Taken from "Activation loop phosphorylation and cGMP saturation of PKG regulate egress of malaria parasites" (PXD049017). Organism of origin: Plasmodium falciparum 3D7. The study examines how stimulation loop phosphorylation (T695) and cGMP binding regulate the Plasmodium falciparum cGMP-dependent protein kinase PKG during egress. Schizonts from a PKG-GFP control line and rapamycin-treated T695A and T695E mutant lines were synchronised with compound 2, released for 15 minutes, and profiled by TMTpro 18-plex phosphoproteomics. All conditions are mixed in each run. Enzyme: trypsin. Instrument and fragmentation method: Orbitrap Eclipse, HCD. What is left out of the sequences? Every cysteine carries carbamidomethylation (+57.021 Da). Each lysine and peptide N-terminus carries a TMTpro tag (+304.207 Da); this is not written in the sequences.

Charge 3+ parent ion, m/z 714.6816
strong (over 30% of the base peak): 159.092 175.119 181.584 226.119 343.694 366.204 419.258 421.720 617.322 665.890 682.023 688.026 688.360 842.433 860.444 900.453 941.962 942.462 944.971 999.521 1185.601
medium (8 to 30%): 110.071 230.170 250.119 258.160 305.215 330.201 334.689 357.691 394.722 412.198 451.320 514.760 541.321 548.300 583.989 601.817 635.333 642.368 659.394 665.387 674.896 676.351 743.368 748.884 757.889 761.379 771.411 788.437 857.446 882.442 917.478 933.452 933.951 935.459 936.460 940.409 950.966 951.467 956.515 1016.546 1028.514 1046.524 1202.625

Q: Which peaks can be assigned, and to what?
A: y1 = 175.119, y5 = 659.394, y5^2 = 330.201, y6 = 788.437, y6^2 = 394.722, y7 = 917.478, y8 = 1016.546, y9 = 1202.625, y9^2 = 601.817, b1 = 419.258, b2 = 548.300, b5 = 940.409, y4-17 = 541.321, y5-17 = 642.368, y6-17 = 771.411, y7-17 = 900.453, y8-17 = 999.521, y9-17 = 1185.601, y12-98^2 = 748.884, b3-98 = 617.322, b5-98 = 842.433, b6-98 = 1028.514, prec-98^3 = 682.023, int PQ = 226.119, int PQW = 412.198, imm. W = 159.092, tag ion = 305.215

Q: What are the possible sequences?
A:
1. NES[Phospho]PQWVEETNIRR [almost certain, 99%]

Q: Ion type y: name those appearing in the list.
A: y1, y5, y6, y7, y8 and y9.

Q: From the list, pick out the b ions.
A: b1, b2 and b5.

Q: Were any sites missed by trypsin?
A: Missed cleavages: 1; C-terminal to R13.